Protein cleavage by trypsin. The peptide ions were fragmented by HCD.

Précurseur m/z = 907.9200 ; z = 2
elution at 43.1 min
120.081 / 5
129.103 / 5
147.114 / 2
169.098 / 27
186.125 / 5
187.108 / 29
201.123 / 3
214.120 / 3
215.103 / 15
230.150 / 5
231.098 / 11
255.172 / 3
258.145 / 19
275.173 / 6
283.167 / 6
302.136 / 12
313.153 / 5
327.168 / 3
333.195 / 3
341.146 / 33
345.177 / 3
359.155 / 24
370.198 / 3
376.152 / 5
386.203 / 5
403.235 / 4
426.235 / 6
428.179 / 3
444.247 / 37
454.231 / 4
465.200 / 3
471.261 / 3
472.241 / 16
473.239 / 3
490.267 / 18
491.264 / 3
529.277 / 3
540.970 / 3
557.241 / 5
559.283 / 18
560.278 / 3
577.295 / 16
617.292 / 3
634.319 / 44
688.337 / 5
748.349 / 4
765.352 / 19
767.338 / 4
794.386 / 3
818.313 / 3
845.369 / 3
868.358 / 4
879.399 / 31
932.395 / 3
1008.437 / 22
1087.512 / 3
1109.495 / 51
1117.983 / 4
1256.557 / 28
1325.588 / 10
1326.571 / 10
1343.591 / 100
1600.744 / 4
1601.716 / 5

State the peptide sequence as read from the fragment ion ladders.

The 2+ precursor at m/z 907.9200 corresponds to a neutral mass of 1813.825 Da.

The y series goes from the C-terminus, and its starting value is water plus a proton (19.018):
y1 147.114: +128.096 = K
y2 275.173: +128.059 = Q
y3 403.235: +128.062 = Q
y4 490.267: +87.032 = S
y5 577.295: +87.028 = S
y6 634.319: +57.024 = G
y7 765.352: +131.033 = M
y8 879.399: +114.047 = N
y9 1008.437: +129.038 = E
y10 1109.495: +101.058 = T
y11 1256.557: +147.062 = F
y12 1343.591: +87.034 = S
y 1600.744: +257.153 = perhaps E + K, or R + T (order unknown)
Whole peptide (MH+) minus the last y ion: 214.09 = perhaps D + V (order unknown)

b ladder (N-terminus first), start = proton (1.007):
b2 215.103: +214.096 = perhaps D + V (order unknown)
b3 302.136: +87.033 = S
b4 359.155: +57.019 = G
b5 472.241: +113.086 = L/I
b6 559.283: +87.042 = S
b 1325.588: +766.305 = a stretch of undetermined residues

Together the steps give <214.096>SGLSFTENMGSSQQK, with each open stretch written as its mass. Each L may be isoleucine.

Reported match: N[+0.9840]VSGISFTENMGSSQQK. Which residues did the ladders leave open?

The gap of 214.096 is N[+0.9840]V, calculated 214.095.
Peptide mass: 1813.815 Da (calculated).

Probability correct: 99%
Fragment matches: 120.08 imm F | 129.10 y_1-H2O | 147.11 y_1 | 187.11 a_2 | 201.12 internal IS | 215.10 b_2 | 231.10 internal TE | 258.15 y_2-NH3 | 275.17 y_2 | 302.14 b_3 | 341.15 b_4-H2O | 345.18 internal SGIS | 359.16 b_4 | 386.20 y_3-NH3 | 403.24 y_3 | 444.25 a_5 | 454.23 b_5-H2O | 465.20 internal SFTE | 472.24 b_5 | 473.24 y_4-NH3 | 490.27 y_4 | 559.28 b_6 | 560.28 y_5-NH3 | 577.30 y_5 | 617.29 y_6-NH3 | 634.32 y_6 | 688.34 b_7-H2O | 748.35 y_14-H2O(2+) | 765.35 y_7 | 879.40 y_8 | 1008.44 y_9 | 1109.50 y_10 | 1256.56 y_11 | 1325.59 b_13 | 1326.57 y_12-NH3 | 1343.59 y_12 | 1600.74 y_15